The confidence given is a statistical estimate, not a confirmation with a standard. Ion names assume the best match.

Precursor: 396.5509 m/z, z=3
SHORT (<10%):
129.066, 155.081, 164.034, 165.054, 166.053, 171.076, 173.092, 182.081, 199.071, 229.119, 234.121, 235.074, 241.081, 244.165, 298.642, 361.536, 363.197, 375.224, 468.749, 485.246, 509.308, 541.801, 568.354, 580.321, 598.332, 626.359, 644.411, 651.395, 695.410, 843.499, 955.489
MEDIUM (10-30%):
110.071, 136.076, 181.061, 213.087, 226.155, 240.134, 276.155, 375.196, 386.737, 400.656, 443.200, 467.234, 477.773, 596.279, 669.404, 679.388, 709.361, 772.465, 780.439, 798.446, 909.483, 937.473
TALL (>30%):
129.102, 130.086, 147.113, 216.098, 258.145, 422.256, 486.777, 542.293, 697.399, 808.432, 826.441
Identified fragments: y1-H2O = 129.102; y1-NH3 = 130.086; y1 = 147.113; b2-NH3 = 199.071; b2 = 216.098; y2-H2O = 258.145; y2 = 276.155; y3 = 375.224; y6²⁺ = 386.737; y7²⁺ = 422.256; y8-H2O²⁺ = 477.773; int. EAQR = 485.246; y8²⁺ = 486.777; y9-H2O²⁺ = 541.801; y9-NH3²⁺ = 542.293; y5 = 644.411; y6 = 772.465; y7 = 843.499
First choice: SQEAQRIVEK
Reliability: 99%
Modified residues: none | Theoretical neutral mass: 1186.6306 Da | Explained intensity: 47% | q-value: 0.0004 | Species: Homo sapiens

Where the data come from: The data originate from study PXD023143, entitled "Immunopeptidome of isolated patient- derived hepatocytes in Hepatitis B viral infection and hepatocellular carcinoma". Derived from Homo sapiens. Sample details: extract: HLA-I bound peptides (immunoprecipitation). The peptides under study were measured in the absence of a protease digestion step. Fragmentation: HCD; instrument: Orbitrap Fusion Lumos.